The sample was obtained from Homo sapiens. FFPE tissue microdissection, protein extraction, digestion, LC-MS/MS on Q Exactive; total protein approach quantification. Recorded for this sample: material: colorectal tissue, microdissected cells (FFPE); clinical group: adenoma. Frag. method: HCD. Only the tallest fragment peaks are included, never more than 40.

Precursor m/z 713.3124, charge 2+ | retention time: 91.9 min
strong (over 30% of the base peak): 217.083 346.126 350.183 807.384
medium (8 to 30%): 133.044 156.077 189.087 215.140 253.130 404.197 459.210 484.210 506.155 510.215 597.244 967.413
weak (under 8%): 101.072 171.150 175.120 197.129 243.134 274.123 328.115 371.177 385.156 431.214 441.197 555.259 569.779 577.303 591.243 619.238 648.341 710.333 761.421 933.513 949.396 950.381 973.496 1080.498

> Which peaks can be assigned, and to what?
  156.08 y(1) +H
  253.13 y(2) +P
  350.18 y(3) +P
  510.22 y(4) +C(cam)
  597.24 y(5) +S
  710.33 y(6) +L
  807.38 y(7) +P
  404.20 y(7)++
  967.41 y(8) +C(cam)
  484.21 y(8)++
  1080.50 y(9) +L
  217.08 b(2) +SE
  346.13 b(3) +E
  459.21 b(4) +L
  619.24 b(5) +C(cam)
  949.40 y(8)-H2O
  328.12 b(3)-H2O
  441.20 b(4)-H2O
  189.09 a(2)
  431.21 a(4)
  591.24 a(5)
  215.14 int. EL-CO
  243.13 int. EL
  274.12 int. LC(cam)
  371.18 int. LC(cam)P
  555.26 int. PLSC(cam)P
  133.04 immonium C(cam)

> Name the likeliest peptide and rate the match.
SEELC(cam)PLSC(cam)PPH
Certainty: 99%

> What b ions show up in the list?
b2, b3, b4 and b5.